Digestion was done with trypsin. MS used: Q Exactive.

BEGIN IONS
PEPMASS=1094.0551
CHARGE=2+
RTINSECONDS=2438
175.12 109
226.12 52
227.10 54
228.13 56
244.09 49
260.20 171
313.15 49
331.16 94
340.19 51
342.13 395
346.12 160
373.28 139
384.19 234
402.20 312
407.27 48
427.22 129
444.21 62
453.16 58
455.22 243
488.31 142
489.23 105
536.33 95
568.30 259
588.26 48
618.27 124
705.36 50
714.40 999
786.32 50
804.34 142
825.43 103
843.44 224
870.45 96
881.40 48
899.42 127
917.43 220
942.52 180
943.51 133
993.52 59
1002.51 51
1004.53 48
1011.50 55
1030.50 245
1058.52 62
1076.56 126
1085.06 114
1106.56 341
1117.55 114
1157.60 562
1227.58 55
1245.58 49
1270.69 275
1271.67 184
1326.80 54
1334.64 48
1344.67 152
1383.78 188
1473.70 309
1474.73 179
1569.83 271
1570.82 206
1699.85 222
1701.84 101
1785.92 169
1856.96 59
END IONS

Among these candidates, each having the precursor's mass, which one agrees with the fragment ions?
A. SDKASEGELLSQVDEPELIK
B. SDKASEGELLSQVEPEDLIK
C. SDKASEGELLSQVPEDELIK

The answer is SDKASEGELLSQVEPEDLIK, option B.

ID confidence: 99%
Assigned peaks: 227.10 -> int(EP) | 228.13 -> int(QV) | 260.20 -> y2 | 313.15 -> b3-H2O | 331.16 -> b3 | 342.13 -> int(PED) | 373.28 -> y3 | 384.19 -> b4-H2O | 402.20 -> b4 | 444.21 -> int(SQVE) | 455.22 -> int(VEPE) | 488.31 -> y4 | 489.23 -> b5 | 568.30 -> int(PEDLI) | 618.27 -> b6 | 714.40 -> y6 | 786.32 -> b8-H2O | 804.34 -> b8 | 825.43 -> y7-H2O | 843.44 -> y7 | 899.42 -> b9-H2O | 917.43 -> b9 | 942.52 -> y8 | 1002.51 -> a10 | 1030.50 -> b10 | 1085.06 -> p-H2O(2+) | 1117.55 -> b11 | 1157.60 -> y10 | 1227.58 -> b12-H2O | 1245.58 -> b12 | 1270.69 -> y11 | 1344.67 -> b13 | 1383.78 -> y12 | 1473.70 -> b14 | 1569.83 -> y14 | 1785.92 -> y16 | 1856.96 -> y17